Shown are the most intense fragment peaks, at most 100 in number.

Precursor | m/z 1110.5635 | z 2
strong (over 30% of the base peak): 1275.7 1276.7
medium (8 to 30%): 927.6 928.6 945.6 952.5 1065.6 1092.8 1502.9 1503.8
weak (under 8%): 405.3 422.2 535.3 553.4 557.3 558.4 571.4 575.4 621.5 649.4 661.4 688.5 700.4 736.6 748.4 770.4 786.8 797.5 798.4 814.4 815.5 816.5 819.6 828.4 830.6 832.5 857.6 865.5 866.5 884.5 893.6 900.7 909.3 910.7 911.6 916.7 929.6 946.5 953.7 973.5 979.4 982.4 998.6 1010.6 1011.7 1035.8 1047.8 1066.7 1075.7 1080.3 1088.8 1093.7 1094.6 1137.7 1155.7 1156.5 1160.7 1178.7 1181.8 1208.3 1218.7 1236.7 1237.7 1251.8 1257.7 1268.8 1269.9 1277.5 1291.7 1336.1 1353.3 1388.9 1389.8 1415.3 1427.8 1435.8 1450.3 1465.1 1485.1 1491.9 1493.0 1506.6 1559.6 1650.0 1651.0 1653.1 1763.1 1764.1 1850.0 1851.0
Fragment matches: 621.5 -> y7; 736.6 -> y8 +D; 865.5 -> y9 +E; 952.5 -> y10 +S; 1065.6 -> y11 +I; 1275.7 -> y13 +PI; 1388.9 -> y14 +I; 1502.9 -> y15 +N; 1650.0 -> y16 +F; 1763.1 -> y17 +L; 1850.0 -> y18 +S; 571.4 -> b5; 832.5 -> b7 +FN; 945.6 -> b8 +I; 1155.7 -> b10 +PI; 1268.8 -> b11 +I; 1160.7 -> y12-H2O; 1257.7 -> y13-H2O; 553.4 -> b5-H2O; 700.4 -> b6-H2O; 814.4 -> b7-H2O; 815.5 -> b7-NH3; 927.6 -> b8-H2O; 816.5 -> b7-NH3 iso1; 866.5 -> y9 iso1; 946.5 -> b8 iso1; 953.7 -> y10 iso1; 1066.7 -> y11 iso1; 1156.5 -> b10 iso1; 1269.9 -> b11 iso1; 1276.7 -> y13 iso1; 1389.8 -> y14 iso1; 1503.8 -> y15 iso1; 1651.0 -> y16 iso1; 1764.1 -> y17 iso1; 1851.0 -> y18 iso1
ID: EQLSLFNIPIISEDTGGSSGR
Assignment confidence: 0.99
PTMs: none
Chemical formula: C95H154N26O35
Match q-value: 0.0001
Protein: Chemoreceptor glutamine deamidase CheD (cheD, P40404)
Location: 123-143
Species: Bacillus subtilis
Neutral mass: 2219.112 Da
Residues whose order the peaks leave open: E1-L3, P9-I10, T15-R21

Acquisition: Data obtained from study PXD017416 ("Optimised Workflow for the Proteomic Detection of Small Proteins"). The sample is from Bacillus subtilis subsp. subtilis str. 168. The sample: strain: 168 trp+; material: cells; extract: trypsin digest; method: LTQ Orbitrap Elite, CID. Digest: trypsin. Fragmentation method: CID. Fragment m/z values are accurate only to about 0.5.